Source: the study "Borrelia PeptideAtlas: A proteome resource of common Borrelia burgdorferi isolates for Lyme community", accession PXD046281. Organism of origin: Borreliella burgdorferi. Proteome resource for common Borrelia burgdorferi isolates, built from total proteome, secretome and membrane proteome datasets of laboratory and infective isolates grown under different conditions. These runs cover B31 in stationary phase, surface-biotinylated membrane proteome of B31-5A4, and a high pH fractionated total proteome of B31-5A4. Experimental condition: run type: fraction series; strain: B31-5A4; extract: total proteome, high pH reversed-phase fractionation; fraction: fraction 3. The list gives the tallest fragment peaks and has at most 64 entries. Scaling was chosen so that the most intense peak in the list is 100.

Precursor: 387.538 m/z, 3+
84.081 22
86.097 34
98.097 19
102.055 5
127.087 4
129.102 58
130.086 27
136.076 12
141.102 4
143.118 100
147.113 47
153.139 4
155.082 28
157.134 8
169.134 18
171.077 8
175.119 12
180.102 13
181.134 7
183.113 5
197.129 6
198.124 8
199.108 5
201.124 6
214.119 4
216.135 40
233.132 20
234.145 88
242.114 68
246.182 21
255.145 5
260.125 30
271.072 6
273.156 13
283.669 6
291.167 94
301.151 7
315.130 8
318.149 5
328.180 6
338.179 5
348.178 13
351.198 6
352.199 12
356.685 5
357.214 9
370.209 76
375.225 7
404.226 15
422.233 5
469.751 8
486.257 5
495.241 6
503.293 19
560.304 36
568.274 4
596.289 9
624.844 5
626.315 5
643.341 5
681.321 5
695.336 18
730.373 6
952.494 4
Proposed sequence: no reliable match